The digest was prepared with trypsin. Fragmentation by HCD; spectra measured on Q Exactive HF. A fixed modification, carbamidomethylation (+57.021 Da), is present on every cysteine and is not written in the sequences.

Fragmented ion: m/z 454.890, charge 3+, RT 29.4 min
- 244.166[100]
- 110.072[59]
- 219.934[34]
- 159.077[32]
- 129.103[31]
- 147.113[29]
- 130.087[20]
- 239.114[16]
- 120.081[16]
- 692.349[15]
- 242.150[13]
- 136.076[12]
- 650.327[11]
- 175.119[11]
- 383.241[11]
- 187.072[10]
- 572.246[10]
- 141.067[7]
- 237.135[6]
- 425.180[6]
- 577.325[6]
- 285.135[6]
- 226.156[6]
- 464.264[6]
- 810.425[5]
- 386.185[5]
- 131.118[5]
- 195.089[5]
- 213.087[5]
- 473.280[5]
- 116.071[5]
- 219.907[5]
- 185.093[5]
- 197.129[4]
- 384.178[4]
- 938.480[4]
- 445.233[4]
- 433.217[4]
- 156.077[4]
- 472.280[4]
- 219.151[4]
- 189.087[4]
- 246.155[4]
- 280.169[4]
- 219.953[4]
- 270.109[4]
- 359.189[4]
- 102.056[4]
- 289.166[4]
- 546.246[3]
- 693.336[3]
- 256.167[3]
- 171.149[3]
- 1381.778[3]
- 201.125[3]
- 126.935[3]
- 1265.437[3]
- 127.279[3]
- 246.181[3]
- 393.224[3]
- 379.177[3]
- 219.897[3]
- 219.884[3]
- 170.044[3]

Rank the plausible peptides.
1) DATHFVDGHHVK | 0.99

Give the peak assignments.
immonium H at 110.072 | immonium F at 120.081 | y1-H2O at 129.103 | y1-NH3 at 130.087 | y1 at 147.113 | a2 at 159.077 | b2 at 187.072 | y2 at 246.181 | b3-H2O at 270.109 | y5^2+ at 289.166 | y9^3+ at 359.189 | y3 at 383.241 | int. THF at 386.185 | b4 at 425.180 | b5 at 572.246 | y5 at 577.325 | y6 at 692.349 | y8 at 938.480